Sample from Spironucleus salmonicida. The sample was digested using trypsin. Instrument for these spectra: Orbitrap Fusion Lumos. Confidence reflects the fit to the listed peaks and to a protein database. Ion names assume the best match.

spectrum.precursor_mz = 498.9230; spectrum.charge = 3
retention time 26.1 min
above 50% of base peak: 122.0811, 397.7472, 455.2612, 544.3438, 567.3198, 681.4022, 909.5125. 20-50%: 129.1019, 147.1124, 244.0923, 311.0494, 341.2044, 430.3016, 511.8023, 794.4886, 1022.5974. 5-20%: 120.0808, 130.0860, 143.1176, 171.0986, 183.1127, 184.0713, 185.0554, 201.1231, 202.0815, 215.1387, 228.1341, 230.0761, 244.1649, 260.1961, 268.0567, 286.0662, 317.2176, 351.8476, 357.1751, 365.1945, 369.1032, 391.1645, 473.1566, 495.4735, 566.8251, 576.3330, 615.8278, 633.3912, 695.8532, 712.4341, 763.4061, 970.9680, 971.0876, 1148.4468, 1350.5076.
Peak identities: {"147.1124": "y1 +K", "260.1961": "y2 +I", "317.2176": "y3 +G", "430.3016": "y4 +L", "544.3438": "y5 +N", "681.4022": "y6 +H", "341.2044": "y6^2", "794.4886": "y7 +L", "397.7472": "y7^2", "909.5125": "y8 +D", "455.2612": "y8^2", "1022.5974": "y9 +L", "511.8023": "y9^2", "230.0761": "b2 +ND", "473.1566": "b4 +DQ", "129.1019": "y1-H2O", "130.0860": "y1-NH3", "566.8251": "y10-H2O^2", "567.3198": "y10-NH3^2", "202.0815": "a2", "228.1341": "int(NL)", "244.0923": "int(DQ)", "357.1751": "int(DQL)", "365.1945": "int(LHN)"}
Putative peptide: NDDQLDLHNLGIK - very high, 99%
Modified residues: none
Elemental formula: C63H103N19O23
Monoisotopic mass: 1493.7474 Da
Mass error: -0.2 ppm
Explained intensity: 67%
Bond coverage: 10 of 12
Taxon: Spironucleus salmonicida
Residues the ladder does not order: N1-D2, D3-Q4